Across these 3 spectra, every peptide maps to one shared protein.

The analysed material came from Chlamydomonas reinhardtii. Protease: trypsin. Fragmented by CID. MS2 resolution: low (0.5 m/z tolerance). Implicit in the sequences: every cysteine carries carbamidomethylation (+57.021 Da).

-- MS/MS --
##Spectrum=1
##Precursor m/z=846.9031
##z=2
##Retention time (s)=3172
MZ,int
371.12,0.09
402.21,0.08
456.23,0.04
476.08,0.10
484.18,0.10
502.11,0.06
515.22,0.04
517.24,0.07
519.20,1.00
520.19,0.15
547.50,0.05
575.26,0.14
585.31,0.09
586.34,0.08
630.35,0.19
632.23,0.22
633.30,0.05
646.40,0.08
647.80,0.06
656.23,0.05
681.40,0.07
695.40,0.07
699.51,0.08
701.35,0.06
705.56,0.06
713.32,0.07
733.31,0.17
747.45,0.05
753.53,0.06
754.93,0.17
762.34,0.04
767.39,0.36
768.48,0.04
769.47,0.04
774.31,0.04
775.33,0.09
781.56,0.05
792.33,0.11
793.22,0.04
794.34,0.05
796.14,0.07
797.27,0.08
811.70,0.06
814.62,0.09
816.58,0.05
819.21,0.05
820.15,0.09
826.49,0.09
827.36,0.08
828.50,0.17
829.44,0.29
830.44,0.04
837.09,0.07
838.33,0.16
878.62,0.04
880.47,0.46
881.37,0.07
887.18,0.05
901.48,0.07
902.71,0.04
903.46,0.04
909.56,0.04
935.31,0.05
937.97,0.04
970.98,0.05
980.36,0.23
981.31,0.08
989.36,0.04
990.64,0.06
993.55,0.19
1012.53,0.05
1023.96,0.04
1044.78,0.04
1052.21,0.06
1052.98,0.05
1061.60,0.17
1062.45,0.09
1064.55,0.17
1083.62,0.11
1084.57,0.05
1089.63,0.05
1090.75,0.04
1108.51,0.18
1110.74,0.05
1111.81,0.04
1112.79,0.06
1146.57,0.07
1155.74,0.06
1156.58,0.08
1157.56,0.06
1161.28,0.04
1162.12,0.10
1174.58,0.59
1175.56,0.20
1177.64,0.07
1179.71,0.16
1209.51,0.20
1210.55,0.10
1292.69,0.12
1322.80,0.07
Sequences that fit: {"ALWITQMGCLPCSR": "99%"}
Ion assignments:
- b3, 371.12
- a4, 456.23
- b4, 484.18
- y4, 519.20
- y4 M+1, 520.19
- b5, 585.31
- y5, 632.23
- y5 M+1, 633.30
- b6-H2O, 695.40
- b6, 713.32
- y12++, 754.93
- y6-H2O, 774.31
- y6-NH3, 775.33
- y6, 792.33
- y6 M+1, 793.22
- b7-H2O, 826.49
- b8, 901.48
- y8, 980.36
- y8 M+1, 981.31
- b9, 1061.60
- b9 M+1, 1062.45
- y9, 1108.51
- a10, 1146.57
- b10-H2O, 1156.58
- b10, 1174.58
- b10 M+1, 1175.56
- y10, 1209.51
- y10 M+1, 1210.55

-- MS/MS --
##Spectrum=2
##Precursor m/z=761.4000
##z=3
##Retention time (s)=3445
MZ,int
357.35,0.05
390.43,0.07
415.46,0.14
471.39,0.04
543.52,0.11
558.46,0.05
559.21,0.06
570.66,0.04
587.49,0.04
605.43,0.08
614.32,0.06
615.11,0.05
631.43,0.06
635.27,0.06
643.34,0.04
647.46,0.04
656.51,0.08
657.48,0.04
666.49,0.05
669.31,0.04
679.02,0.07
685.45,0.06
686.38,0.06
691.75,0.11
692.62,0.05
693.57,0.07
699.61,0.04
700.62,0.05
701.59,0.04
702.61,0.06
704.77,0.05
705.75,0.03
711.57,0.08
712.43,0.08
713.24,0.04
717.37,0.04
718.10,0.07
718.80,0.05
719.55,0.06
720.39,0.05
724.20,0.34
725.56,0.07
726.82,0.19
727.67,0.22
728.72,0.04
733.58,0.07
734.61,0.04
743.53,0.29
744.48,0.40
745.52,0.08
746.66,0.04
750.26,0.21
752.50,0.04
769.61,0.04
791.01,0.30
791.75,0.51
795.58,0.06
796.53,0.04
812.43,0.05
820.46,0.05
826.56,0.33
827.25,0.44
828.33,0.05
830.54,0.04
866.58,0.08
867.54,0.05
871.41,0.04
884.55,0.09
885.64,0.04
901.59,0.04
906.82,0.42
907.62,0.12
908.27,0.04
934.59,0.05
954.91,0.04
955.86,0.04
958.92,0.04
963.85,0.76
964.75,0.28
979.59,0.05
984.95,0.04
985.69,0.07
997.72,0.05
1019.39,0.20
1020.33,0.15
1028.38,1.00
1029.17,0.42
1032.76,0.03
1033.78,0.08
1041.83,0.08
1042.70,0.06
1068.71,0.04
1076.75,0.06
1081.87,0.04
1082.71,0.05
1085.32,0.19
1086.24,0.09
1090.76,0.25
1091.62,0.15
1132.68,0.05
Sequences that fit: {"INENCAGAAIEAAIDLLKPGGGK": "99%"}
Ion assignments:
- b3, 357.35
- y5, 415.46
- b4, 471.39
- y6, 543.52
- b5, 631.43
- y7, 656.51
- y7 M+1, 657.48
- y14++, 691.75
- y22+++, 724.20
- y8, 769.61
- y17++, 791.01
- y18++, 826.56
- b8, 830.54
- y9-H2O, 866.58
- y9-H2O M+1, 867.54
- y9 or b9-NH3, 884.55
- b9, 901.59
- y19++, 906.82
- y20++, 963.85
- y21-H2O++, 1019.39
- y21++, 1028.38
- y22++, 1085.32

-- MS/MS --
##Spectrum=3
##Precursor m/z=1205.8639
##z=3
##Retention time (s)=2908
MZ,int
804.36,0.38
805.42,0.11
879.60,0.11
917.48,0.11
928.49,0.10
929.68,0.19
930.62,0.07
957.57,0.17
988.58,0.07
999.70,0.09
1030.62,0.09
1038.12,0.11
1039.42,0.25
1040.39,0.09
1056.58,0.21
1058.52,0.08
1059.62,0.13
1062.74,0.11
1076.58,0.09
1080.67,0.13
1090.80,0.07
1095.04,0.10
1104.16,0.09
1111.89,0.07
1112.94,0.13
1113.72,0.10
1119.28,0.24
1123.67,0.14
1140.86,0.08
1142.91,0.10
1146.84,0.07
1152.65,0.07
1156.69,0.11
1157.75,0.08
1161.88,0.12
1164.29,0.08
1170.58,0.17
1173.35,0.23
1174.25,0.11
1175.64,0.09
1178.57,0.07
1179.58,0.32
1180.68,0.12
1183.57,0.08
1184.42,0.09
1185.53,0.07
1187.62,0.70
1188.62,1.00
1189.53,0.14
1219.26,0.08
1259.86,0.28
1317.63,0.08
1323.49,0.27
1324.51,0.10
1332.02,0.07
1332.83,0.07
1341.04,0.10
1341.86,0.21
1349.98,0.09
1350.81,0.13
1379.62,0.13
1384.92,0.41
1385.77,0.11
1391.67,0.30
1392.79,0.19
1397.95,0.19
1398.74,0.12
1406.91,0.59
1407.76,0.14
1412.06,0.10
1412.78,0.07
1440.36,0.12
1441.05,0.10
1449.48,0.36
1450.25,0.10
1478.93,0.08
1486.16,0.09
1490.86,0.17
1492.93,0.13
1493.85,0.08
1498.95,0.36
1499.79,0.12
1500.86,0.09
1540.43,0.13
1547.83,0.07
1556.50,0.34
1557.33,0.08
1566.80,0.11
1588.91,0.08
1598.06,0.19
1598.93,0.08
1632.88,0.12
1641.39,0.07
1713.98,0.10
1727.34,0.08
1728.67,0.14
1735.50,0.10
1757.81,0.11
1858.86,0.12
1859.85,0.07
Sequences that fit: {"CSSGLDVESYSGHCYRPPATPDVYLPAVDCDK": "99%"}
Ion assignments:
- y7, 804.36
- y7 M+1, 805.42
- y16++, 879.60
- y8, 917.48
- y17++, 957.57
- b19++, 1062.74
- y9, 1080.67
- b20++, 1112.94
- y19++, 1119.28
- y20-H2O++, 1178.57
- y10, 1179.58
- y10 M+1, 1180.68
- y20++, 1187.62
- b22++, 1219.26
- y22++ or b23-H2O++, 1259.86
- y23-H2O++, 1332.02
- y23++ or b24-H2O++, 1341.04
- b13, 1379.62
- y24++, 1384.92
- y12, 1391.67
- y12 M+1, 1392.79
- b25++, 1406.91
- y25++, 1449.48
- b27++, 1490.86
- y26++, 1498.95
- b28++, 1540.43
- y27++, 1556.50
- b29-H2O++, 1588.91
- b29++, 1598.06
- y29++, 1641.39
- y31++, 1728.67
- b31++, 1735.50
- y16, 1757.81
- b16, 1858.86
- b16 M+1, 1859.85

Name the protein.
COP-II coat subunit (CHLRE_01g035850v5, A0A2K3E722).

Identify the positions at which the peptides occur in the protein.
INENCAGAAIEAAIDLLKPGGGK (585-607), CSSGLDVESYSGHCYRPPATPDVYLPAVDCDK (724-755), ALWITQMGCLPCSR (896-909).

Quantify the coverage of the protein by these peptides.
They cover 6% of the protein, 69 of its 1071 residues.